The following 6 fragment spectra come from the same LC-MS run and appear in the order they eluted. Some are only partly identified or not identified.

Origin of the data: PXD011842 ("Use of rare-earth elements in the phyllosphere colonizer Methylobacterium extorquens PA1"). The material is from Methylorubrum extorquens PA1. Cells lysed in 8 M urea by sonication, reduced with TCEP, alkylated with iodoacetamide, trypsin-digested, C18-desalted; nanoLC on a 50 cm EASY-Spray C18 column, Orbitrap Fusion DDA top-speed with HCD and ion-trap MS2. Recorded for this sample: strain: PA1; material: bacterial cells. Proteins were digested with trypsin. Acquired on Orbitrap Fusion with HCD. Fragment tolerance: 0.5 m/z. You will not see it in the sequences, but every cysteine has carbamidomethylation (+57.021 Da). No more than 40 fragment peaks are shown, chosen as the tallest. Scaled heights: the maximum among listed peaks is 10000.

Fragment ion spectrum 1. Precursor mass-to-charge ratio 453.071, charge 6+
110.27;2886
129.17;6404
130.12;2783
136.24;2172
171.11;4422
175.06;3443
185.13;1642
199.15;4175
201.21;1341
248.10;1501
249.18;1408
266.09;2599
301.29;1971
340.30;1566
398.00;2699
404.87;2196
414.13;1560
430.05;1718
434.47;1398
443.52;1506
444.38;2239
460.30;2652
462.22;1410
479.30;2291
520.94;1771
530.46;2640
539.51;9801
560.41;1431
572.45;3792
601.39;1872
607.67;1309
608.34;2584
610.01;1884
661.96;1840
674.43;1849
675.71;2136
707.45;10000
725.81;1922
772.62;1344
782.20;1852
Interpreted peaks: no assignments
Top candidate: no confident match

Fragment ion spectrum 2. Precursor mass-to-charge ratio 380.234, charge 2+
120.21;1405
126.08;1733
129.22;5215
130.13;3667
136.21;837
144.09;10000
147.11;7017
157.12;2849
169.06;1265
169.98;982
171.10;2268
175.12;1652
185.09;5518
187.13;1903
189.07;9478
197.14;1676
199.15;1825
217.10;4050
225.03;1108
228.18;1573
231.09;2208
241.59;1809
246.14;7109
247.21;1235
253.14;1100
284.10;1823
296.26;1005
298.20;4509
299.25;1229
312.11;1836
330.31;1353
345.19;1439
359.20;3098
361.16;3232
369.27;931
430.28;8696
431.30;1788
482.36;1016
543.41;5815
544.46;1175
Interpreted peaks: 147.11 y1, 246.14 y2, 359.20 y3, 430.28 y4, 543.41 y5, 217.10 b2, 228.18 y2-H2O, 199.15 b2-H2O, 312.11 b3-H2O, 189.07 a2, 431.30 y4 M+1, 544.46 y5 M+1
Top candidate: DTLALVK (90%)
Bond coverage: 5 of 6

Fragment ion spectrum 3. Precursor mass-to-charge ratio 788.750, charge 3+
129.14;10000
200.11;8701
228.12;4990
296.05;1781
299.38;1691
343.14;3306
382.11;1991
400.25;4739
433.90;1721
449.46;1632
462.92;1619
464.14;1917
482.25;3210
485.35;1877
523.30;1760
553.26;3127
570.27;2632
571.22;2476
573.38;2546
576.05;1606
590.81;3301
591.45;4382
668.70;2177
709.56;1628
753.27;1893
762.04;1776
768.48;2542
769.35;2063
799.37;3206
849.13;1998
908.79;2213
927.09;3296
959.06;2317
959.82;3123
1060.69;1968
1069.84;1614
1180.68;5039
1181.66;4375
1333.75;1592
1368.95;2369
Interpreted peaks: no assignments
Top candidate: not identified

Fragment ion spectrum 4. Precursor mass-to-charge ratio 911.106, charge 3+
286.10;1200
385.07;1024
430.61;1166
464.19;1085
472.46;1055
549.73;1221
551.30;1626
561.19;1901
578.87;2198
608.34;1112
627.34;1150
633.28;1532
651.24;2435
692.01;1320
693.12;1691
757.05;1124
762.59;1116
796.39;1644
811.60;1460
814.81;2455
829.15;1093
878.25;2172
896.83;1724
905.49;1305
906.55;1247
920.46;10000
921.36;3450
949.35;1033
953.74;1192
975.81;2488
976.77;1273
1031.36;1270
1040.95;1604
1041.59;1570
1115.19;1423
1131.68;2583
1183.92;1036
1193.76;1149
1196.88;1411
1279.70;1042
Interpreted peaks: no assignments
Top candidate: no reliable match

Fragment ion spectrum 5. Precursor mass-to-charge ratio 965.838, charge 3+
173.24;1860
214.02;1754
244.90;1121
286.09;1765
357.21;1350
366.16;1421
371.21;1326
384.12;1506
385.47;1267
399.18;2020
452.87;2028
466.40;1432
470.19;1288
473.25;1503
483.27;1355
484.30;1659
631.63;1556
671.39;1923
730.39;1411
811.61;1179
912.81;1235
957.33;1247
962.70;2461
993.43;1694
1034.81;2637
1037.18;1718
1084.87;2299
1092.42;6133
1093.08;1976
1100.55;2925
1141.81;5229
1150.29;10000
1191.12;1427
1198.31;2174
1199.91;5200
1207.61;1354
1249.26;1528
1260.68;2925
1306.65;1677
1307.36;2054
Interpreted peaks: 962.70 y17++, 671.39 y18+++, 1034.81 y19++, 1092.42 y20++, 1141.81 y21++, 1198.31 y22++, 384.12 b5-H2O, 483.27 b6-H2O, 473.25 a6, 173.24 a2 or b4++, 357.21 y3-H2O or b8++
Top candidate: SLGSGVIVDGSGLVITNNHVIENMNEVK (90%)
Bond coverage: 6 of 27; From protein: DegQ family serine endoprotease (KEC54_12565, A0A1P8QUM7); Position in protein: 111-138

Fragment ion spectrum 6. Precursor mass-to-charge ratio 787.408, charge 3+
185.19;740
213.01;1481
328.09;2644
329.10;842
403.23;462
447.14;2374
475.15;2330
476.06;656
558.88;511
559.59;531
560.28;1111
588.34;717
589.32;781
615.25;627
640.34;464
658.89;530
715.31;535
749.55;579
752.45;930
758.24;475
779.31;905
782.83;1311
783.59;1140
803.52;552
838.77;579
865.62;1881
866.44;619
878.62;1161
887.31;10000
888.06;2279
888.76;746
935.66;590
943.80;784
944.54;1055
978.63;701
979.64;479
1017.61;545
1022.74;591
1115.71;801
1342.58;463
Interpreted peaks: 752.45 y8, 865.62 y9, 978.63 y10, 1115.71 y11, 838.77 y16++, 559.59 y16+++, 887.31 y17++, 943.80 y18++, 213.01 b2, 328.09 b3, 475.15 b4, 588.34 b5, 185.19 a2, 447.14 a4, 560.28 a5, 476.06 b4 M+1, 866.44 y9 M+1, 979.64 y10 M+1
Top candidate: DPDFIPAYVLNHILGGGAFTSR (99%)
Bond coverage: 9 of 21